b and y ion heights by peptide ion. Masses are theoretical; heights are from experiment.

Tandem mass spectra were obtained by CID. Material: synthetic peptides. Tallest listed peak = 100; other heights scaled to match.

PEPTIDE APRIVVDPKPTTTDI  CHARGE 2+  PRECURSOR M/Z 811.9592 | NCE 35
    (325.1983 0.2) "b3"
    (348.1765 0.1) "y3"
    (376.2267 0.1) "b7 2+"
    (388.2134 0.1) "y7 2+"
    (438.2823 0.2) "b4"
    (449.2242 0.2) "y4"
    (488.8005 0.1) "b9 2+"
    (494.2533 0.1) "y9 2+"
    (537.3269 0.7) "b10 2+"
    (537.3508 0.7) "b5"
    (550.2719 0.1) "y5"
    (587.8508 0.3) "b11 2+"
    (593.3217 0.1) "y11 2+"
    (636.4191 2.3) "b6"
    (638.3746 0.8) "b12 2+"
    (647.3246 9.7) "y6"
    (688.8984 0.9) "b13 2+"
    (727.9143 0.4) "y13 2+"
    (746.4119 3.3) "b14 2+"
    (751.4461 100.0) "b7"
    (775.4196 0.2) "y7"
    (776.4407 0.6) "y14 2+"
    (848.4988 0.1) "b8"
    (872.4724 78.2) "y8"
    (976.5938 5.3) "b9"
    (987.4993 0.6) "y9"
    (1073.6466 0.1) "b10"
    (1086.5677 0.2) "y10"
    (1174.6942 0.2) "b11"
    (1185.6361 0.2) "y11"
    (1298.7202 0.2) "y12"
    (1454.8213 0.1) "y13"

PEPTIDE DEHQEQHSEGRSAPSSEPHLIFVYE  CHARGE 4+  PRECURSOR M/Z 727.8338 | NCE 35
    (245.0768 0.8) "b2"
    (302.1230 0.4) "b7 3+"
    (311.1237 23.4) "y2"
    (320.1221 0.1) "b5 2+"
    (374.1479 0.8) "b9 3+"
    (382.1357 1.2) "b3"
    (384.1514 0.4) "b6 2+"
    (393.1550 0.4) "b10 3+"
    (410.1922 1.9) "y3"
    (445.1887 0.4) "b11 3+"
    (452.6808 1.2) "b7 2+"
    (460.7475 0.6) "y7 2+"
    (474.1994 0.3) "b12 3+"
    (496.1968 0.7) "b8 2+"
    (509.2738 1.4) "y8 2+"
    (510.1943 1.0) "b4"
    (530.2294 0.7) "b14 3+"
    (557.2606 1.8) "y4"
    (559.2401 1.0) "b15 3+"
    (560.7181 2.2) "b9 2+"
    (573.7951 2.4) "y9 2+"
    (577.9615 0.7) "y15 3+"
    (588.2507 0.5) "b16 3+"
    (589.2289 4.6) "b10 2+"
    (596.9687 2.3) "y16 3+"
    (617.3112 1.3) "y10 2+"
    (631.2649 4.7) "b17 3+"
    (639.2369 4.1) "b5"
    (667.2794 5.4) "b11 2+"
    (668.9936 1.6) "y18 3+"
    (670.3447 5.9) "y5"
    (709.3021 15.5) "b19 3+"
    (709.3535 15.5) "y12 2+"
    (714.6799 3.1) "y19 3+"
    (746.3140 3.2) "b13 2+"
    (746.9968 13.5) "b20 3+"
    (757.3661 2.1) "y20 3+"
    (767.2955 1.0) "b6"
    (783.4287 1.1) "y6"
    (784.6915 27.8) "b21 3+"
    (788.3881 1.4) "y14 2+"
    (794.8404 0.8) "b14 2+"
    (800.3802 2.3) "y21 3+"
    (833.7143 100.0) "b22 3+"
    (838.3564 3.0) "b15 2+"
    (866.4387 0.4) "y15 2+"
    (881.8724 2.0) "b16 2+"
    (888.7527 3.1) "y23 3+"
    (894.9494 1.4) "y16 2+"
    (904.3544 1.7) "b7"
    (920.4876 2.7) "y7"
    (946.3937 13.0) "b17 2+"
    (959.4707 2.6) "y17 2+"
    (991.3864 0.3) "b8"
    (1002.9867 0.9) "y18 2+"
    (1017.5404 4.0) "y8"
    (1063.4496 1.7) "b19 2+"
    (1071.5161 0.7) "y19 2+"
    (1119.9916 2.9) "b20 2+"
    (1120.4290 2.9) "b9"
    (1135.5454 0.1) "y20 2+"
    (1146.5830 0.4) "y9"
    (1176.5336 1.5) "b21 2+"
    (1177.4504 1.2) "b10"
    (1233.6150 0.1) "y10"
    (1299.6021 1.3) "b23 2+"
    (1333.5516 0.1) "b11"
    (1381.1337 0.1) "b24 2+"
    (1417.6998 0.1) "y12"
    (1420.5836 0.1) "b12"
    (1488.7369 0.1) "y13"
    (1491.6207 0.1) "b13"

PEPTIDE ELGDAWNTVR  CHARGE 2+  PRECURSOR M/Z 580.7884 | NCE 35
    (175.1190 9.1) "y1"
    (243.1339 6.3) "b2"
    (274.1874 16.5) "y2"
    (300.1554 1.5) "b3"
    (338.1823 0.3) "y5 2+"
    (373.7008 2.4) "y6 2+"
    (375.2350 36.3) "y3"
    (415.1823 2.6) "b4"
    (431.2143 1.8) "y7 2+"
    (459.7250 7.3) "y8 2+"
    (486.2195 10.1) "b5"
    (489.2780 100.0) "y4"
    (516.2671 3.1) "y9 2+"
    (672.2988 6.4) "b6"
    (675.3573 91.3) "y5"
    (746.3944 40.8) "y6"
    (786.3417 2.4) "b7"
    (861.4213 6.5) "y7"
    (887.3893 0.6) "b8"
    (918.4428 44.6) "y8"
    (986.4578 6.1) "b9"
    (1031.5269 0.2) "y9"

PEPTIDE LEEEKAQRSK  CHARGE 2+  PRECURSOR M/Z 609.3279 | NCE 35
    (234.1448 7.0) "y2"
    (243.1339 39.2) "b2"
    (295.1745 6.5) "y5 2+"
    (315.1607 0.8) "b5 2+"
    (359.2219 8.9) "y6 2+"
    (372.1765 22.9) "b3"
    (390.2459 15.6) "y3"
    (414.7085 27.6) "b7 2+"
    (423.7432 29.3) "y7 2+"
    (488.2645 91.7) "y8 2+"
    (492.7591 18.9) "b8 2+"
    (501.2191 42.4) "b4"
    (518.3045 34.0) "y4"
    (536.2751 29.8) "b9 2+"
    (552.7858 44.2) "y9 2+"
    (589.3416 100.0) "y5"
    (629.3141 10.2) "b5"
    (700.3512 21.1) "b6"
    (717.4366 64.9) "y6"
    (828.4098 25.2) "b7"
    (846.4792 41.2) "y7"
    (975.5218 30.2) "y8"
    (984.5109 18.3) "b8"
    (1071.5430 12.2) "b9"
    (1104.5643 0.9) "y9"

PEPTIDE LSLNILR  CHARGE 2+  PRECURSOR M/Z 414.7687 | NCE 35
    (175.1190 10.3) "y1"
    (201.1234 35.8) "b2"
    (258.1686 0.1) "y4 2+"
    (288.2030 22.8) "y2"
    (314.7107 16.1) "y5 2+"
    (358.2267 2.8) "y6 2+"
    (401.2871 13.1) "y3"
    (428.2504 4.8) "b4"
    (515.3300 41.7) "y4"
    (541.3344 6.8) "b5"
    (628.4141 100.0) "y5"
    (654.4185 4.7) "b6"
    (715.4461 32.2) "y6"

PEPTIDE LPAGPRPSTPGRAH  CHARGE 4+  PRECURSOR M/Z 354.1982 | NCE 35
    (156.0768 0.9) "y1"
    (211.1441 2.8) "b2"
    (220.6219 0.4) "y4 2+"
    (269.1483 6.6) "y5 2+"
    (274.8121 4.7) "y8 3+"
    (282.1812 2.2) "b3"
    (296.6819 0.6) "b6 2+"
    (339.2027 1.3) "b4"
    (345.2083 7.9) "b7 2+"
    (359.1967 0.9) "y10 3+"
    (378.2039 0.3) "y11 3+"
    (388.7243 3.0) "b8 2+"
    (396.5596 0.2) "b12 3+"
    (401.8829 21.3) "y12 3+"
    (411.7145 0.7) "y8 2+"
    (434.2338 100.0) "y13 3+"
    (439.2481 0.7) "b9 2+"
    (440.2365 0.6) "y4"
    (537.2892 2.6) "y5"
    (538.2914 0.9) "y10 2+"
    (566.8021 4.5) "y11 2+"
    (594.3358 0.1) "b12 2+"
    (602.3207 1.3) "y12 2+"
    (629.8544 0.2) "b13 2+"
    (725.3689 0.1) "y7"
    (776.4413 0.1) "b8"

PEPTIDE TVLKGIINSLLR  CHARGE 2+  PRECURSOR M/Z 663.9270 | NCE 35
    (201.1234 3.3) "b2"
    (288.2030 1.9) "y2"
    (314.2074 5.1) "b3"
    (358.2267 0.4) "y6 2+"
    (363.2496 0.1) "b7 2+"
    (401.2871 1.7) "y3"
    (414.7687 0.3) "y7 2+"
    (420.2711 0.3) "b8 2+"
    (442.3024 2.3) "b4"
    (443.2794 0.9) "y8 2+"
    (488.3191 4.5) "y4"
    (499.3239 4.9) "b5"
    (507.3269 30.6) "y9 2+"
    (520.3292 1.4) "b10 2+"
    (563.8690 51.4) "y10 2+"
    (576.8712 1.3) "b11 2+"
    (602.3621 12.5) "y5"
    (612.4079 8.7) "b6"
    (613.4032 5.4) "y11 2+"
    (715.4461 24.7) "y6"
    (725.4920 4.5) "b7"
    (828.5302 13.6) "y7"
    (839.5349 2.2) "b8"
    (885.5516 100.0) "y8"
    (926.5670 0.5) "b9"
    (1013.6466 16.1) "y9"
    (1039.6510 1.5) "b10"
    (1126.7307 8.7) "y10"
    (1152.7351 2.3) "b11"
    (1225.7991 0.1) "y11"

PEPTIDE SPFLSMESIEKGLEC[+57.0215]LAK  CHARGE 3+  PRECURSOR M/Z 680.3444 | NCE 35
    (218.1499 0.8) "y2"
    (246.1360 1.3) "y4 2+"
    (331.2340 1.7) "y3"
    (332.1605 11.7) "b3"
    (367.1993 1.1) "y6 2+"
    (445.2445 10.3) "b4"
    (491.2646 6.3) "y4"
    (524.2788 10.2) "y9 2+"
    (532.2766 6.8) "b5"
    (620.3073 11.6) "y5"
    (624.3369 16.4) "y11 2+"
    (625.3103 5.6) "b11 2+"
    (653.8210 3.4) "b12 2+"
    (663.3171 54.4) "b6"
    (688.8582 4.6) "y12 2+"
    (710.3630 3.2) "b13 2+"
    (733.3913 4.9) "y6"
    (754.3784 24.2) "y13 2+"
    (774.8843 6.0) "b14 2+"
    (790.4128 19.2) "y7"
    (792.3597 6.5) "b7"
    (797.8944 100.0) "y14 2+"
    (854.4364 47.6) "y15 2+"
    (854.8997 43.2) "b15 2+"
    (879.3917 2.2) "b8"
    (911.4417 2.6) "b16 2+"
    (918.5077 6.3) "y8"
    (927.9706 99.2) "y16 2+"
    (946.9603 3.3) "b17 2+"
    (976.4970 3.8) "y17 2+"
    (992.4758 1.5) "b9"
    (1047.5503 3.2) "y9"
    (1121.5183 2.0) "b10"
    (1160.6344 0.5) "y10"
    (1247.6664 1.2) "y11"
    (1249.6133 0.6) "b11"
    (1306.6348 0.6) "b12"
    (1376.7090 0.1) "y12"
    (1419.7189 0.4) "b13"
    (1594.7815 0.1) "y14"
    (1708.7921 0.1) "b15"

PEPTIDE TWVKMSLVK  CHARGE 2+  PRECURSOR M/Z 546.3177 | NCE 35
    (246.1812 4.0) "y2"
    (258.1525 1.5) "b4 2+"
    (288.1343 50.1) "b2"
    (289.1725 6.0) "y5 2+"
    (359.2653 3.4) "y3"
    (367.1887 0.1) "b6 2+"
    (387.2027 9.0) "b3"
    (402.7542 6.1) "y7 2+"
    (423.7307 0.3) "b7 2+"
    (446.2973 7.3) "y4"
    (473.2650 4.1) "b8 2+"
    (495.7939 14.3) "y8 2+"
    (515.2977 5.3) "b4"
    (577.3378 23.3) "y5"
    (646.3381 3.6) "b5"
    (705.4327 46.2) "y6"
    (733.3702 1.9) "b6"
    (804.5012 100.0) "y7"
    (846.4542 8.6) "b7"
    (945.5226 18.2) "b8"
    (990.5805 0.7) "y8"

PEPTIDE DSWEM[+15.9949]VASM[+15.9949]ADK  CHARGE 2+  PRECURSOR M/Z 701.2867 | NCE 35
    (203.0663 0.7) "b2"
    (262.1397 11.4) "y2"
    (319.6443 1.4) "y6 2+"
    (333.1768 20.3) "y3"
    (369.1786 2.0) "y7 2+"
    (389.1456 15.9) "b3"
    (480.2122 23.3) "y4"
    (518.1882 13.0) "b4"
    (567.2443 99.0) "y5"
    (600.2572 100.0) "y10 2+"
    (638.2814 95.5) "y6"
    (643.7732 26.9) "y11 2+"
    (665.2236 30.6) "b5"
    (737.3498 35.7) "y7"
    (764.2920 43.8) "b6"
    (835.3291 57.4) "b7"
    (884.3852 49.1) "y8"
    (922.3611 16.3) "b8"
    (1013.4278 80.2) "y9"
    (1069.3965 21.8) "b9"
    (1140.4336 19.7) "b10"
    (1199.5071 6.6) "y10"
    (1255.4606 28.9) "b11"
    (1286.5392 0.4) "y11"

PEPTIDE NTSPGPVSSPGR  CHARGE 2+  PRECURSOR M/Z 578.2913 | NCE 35
    (175.1190 0.2) "y1"
    (216.0979 33.2) "b2"
    (232.1404 0.2) "y2"
    (303.1299 7.2) "b3"
    (329.1932 6.2) "y3"
    (350.1928 5.6) "y7 2+"
    (378.7036 1.6) "y8 2+"
    (400.1827 1.1) "b4"
    (416.2252 7.0) "y4"
    (427.2299 58.3) "y9 2+"
    (457.2041 2.1) "b5"
    (470.7460 57.9) "y10 2+"
    (503.2572 12.8) "y5"
    (521.2698 4.7) "y11 2+"
    (554.2569 0.5) "b6"
    (602.3256 0.4) "y6"
    (653.3253 4.0) "b7"
    (699.3784 7.0) "y7"
    (740.3574 3.1) "b8"
    (756.3999 4.8) "y8"
    (827.3893 2.9) "b9"
    (853.4526 100.0) "y9"
    (924.4421 0.2) "b10"
    (940.4847 19.8) "y10"
    (981.4636 0.3) "b11"
    (1041.5323 0.2) "y11"

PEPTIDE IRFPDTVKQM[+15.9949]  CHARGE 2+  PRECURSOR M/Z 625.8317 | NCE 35
    (270.1924 11.2) "b2"
    (294.1118 14.5) "y2"
    (315.1739 0.2) "b5 2+"
    (365.6978 0.6) "b6 2+"
    (369.1786 0.6) "y6 2+"
    (415.2320 1.0) "b7 2+"
    (417.2609 6.5) "b3"
    (422.2068 30.1) "y3"
    (479.2794 3.3) "b8 2+"
    (491.2391 1.2) "y8 2+"
    (514.3137 1.2) "b4"
    (521.2752 7.9) "y4"
    (543.3087 77.9) "b9 2+"
    (569.2897 3.8) "y9 2+"
    (622.3229 0.1) "y5"
    (629.3406 21.9) "b5"
    (730.3882 11.9) "b6"
    (737.3498 1.5) "y6"
    (829.4567 54.8) "b7"
    (834.4026 8.8) "y7"
    (957.5516 100.0) "b8"
    (981.4710 11.1) "y8"
    (1085.6102 8.3) "b9"
    (1137.5721 0.1) "y9"

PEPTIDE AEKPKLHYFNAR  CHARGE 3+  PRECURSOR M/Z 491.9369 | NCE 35
    (175.1190 1.6) "y1"
    (201.0870 6.2) "b2"
    (246.1561 0.9) "y2"
    (254.1373 0.4) "y4 2+"
    (329.1819 1.3) "b3"
    (334.2105 0.4) "b6 2+"
    (335.6690 3.8) "y5 2+"
    (360.1990 7.5) "y3"
    (402.7400 20.1) "b7 2+"
    (404.1985 8.5) "y6 2+"
    (426.2347 18.9) "b4"
    (460.7405 6.9) "y7 2+"
    (484.2716 11.7) "b8 2+"
    (507.2674 26.2) "y4"
    (554.3297 1.8) "b5"
    (557.8058 2.1) "b9 2+"
    (573.3143 100.0) "y9 2+"
    (614.8273 0.6) "b10 2+"
    (637.3618 68.3) "y10 2+"
    (650.3458 2.7) "b11 2+"
    (667.4138 2.5) "b6"
    (670.3307 35.5) "y5"
    (701.8831 4.6) "y11 2+"
    (804.4727 3.3) "b7"
    (807.3896 6.6) "y6"
    (920.4737 5.6) "y7"
    (967.5359 0.1) "b8"
    (1048.5687 0.8) "y8"
    (1145.6215 0.2) "y9"